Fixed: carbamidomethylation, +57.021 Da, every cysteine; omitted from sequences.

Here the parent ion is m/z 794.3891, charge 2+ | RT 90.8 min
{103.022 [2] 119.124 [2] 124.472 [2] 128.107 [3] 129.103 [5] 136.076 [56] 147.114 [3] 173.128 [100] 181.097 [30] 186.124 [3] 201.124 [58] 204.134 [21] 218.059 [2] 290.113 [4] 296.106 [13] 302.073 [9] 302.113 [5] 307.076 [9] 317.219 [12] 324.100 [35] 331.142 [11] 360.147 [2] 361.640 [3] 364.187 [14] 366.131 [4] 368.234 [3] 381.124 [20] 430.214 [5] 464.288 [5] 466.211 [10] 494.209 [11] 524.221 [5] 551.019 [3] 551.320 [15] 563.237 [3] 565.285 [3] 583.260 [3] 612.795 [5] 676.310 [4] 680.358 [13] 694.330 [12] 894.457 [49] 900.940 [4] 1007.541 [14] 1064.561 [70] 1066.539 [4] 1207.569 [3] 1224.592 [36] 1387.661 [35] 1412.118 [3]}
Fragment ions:
  147.114 y1+
  204.134 y2+
  317.219 y3+
  464.288 y4+
  551.320 y5+
  680.358 y6+
  894.457 y8+
  1007.541 y9+
  1064.561 y10+
  1224.592 y11+
  612.795 y11++
  1387.661 y12+
  201.124 b2+
  364.187 b3+
  524.221 b4+
  694.330 b6+
  129.103 y1-H2O+
  186.124 y2-H2O+
  1207.569 y11-NH3+
  563.237 b5-H2O+
  676.310 b6-H2O+
  173.128 a2+
  218.059 int(CG)
  296.106 int(YC-CO)
  324.100 int(YC)
  331.142 int(CGL)
  381.124 int(YCG)
  430.214 int(CGLV)
  494.209 int(YCGL)
  136.076 Imm-Y
Putative peptide: TVYCGLVDESFLGK
Est. probability: 0.99
Molecular formula: C71H110N16O23S
Cleavages seen: 11 of 13
Source protein: Aspartate--tRNA ligase (aspS, A0A3S6QUK1)
Protein's organism: Liquorilactobacillus hordei
Measured neutral mass: 1586.764 Da
Order not fixed by the main ion series: T1-V2, V7-D8

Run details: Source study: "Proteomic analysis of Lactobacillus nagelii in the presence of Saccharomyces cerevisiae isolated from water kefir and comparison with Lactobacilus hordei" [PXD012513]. Recorded for this sample: organism: Liquorilactobacillus hordei; strain: TMW 1.1822; material: whole culture cells; treatment: none (single culture); time: 10 hour; medium: water kefir medium. The peptides result from digestion with trypsin. Precursors were fragmented using HCD; instrument: Q Exactive HF.